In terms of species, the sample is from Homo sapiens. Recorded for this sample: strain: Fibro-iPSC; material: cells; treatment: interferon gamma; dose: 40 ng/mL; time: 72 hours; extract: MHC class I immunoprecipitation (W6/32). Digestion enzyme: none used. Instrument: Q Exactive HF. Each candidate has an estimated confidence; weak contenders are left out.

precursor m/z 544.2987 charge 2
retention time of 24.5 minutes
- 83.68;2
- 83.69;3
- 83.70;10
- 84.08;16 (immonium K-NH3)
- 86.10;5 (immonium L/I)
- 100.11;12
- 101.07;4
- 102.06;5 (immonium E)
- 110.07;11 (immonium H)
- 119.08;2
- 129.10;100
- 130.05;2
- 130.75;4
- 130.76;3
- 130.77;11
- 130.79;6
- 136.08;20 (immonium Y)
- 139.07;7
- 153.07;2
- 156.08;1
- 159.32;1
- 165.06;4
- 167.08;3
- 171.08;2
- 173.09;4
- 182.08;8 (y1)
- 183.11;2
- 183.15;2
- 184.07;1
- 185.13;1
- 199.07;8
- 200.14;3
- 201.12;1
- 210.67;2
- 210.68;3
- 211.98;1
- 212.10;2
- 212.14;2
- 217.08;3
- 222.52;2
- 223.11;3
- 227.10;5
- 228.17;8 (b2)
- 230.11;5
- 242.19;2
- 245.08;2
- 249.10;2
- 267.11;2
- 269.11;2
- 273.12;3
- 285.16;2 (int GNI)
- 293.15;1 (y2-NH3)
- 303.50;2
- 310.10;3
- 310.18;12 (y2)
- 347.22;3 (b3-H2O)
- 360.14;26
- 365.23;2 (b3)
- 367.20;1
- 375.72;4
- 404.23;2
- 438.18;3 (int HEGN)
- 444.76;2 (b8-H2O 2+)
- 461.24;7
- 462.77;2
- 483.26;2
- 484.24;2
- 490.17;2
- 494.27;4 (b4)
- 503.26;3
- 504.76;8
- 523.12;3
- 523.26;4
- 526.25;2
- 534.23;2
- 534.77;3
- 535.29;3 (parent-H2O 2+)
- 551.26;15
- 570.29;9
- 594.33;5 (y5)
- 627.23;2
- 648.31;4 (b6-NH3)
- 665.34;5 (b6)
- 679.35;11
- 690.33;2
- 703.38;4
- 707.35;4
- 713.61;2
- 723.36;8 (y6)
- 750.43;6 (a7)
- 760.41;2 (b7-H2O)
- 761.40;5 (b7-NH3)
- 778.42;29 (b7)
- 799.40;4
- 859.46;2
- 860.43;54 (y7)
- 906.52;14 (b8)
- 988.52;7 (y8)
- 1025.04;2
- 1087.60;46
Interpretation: VKHEGNIKY
Estimated probability: 0.99
Mods: none
Precursor mass error: +0.6 ppm
Matched intensity: 37%
Bond coverage: 7 of 8
Protein: DNA (cytosine-5)-methyltransferase 3B (DNMT3B, Q9UBC3)
Position in protein: 616-624
Protein's organism: Homo sapiens
Neutral mass: 1086.583 Da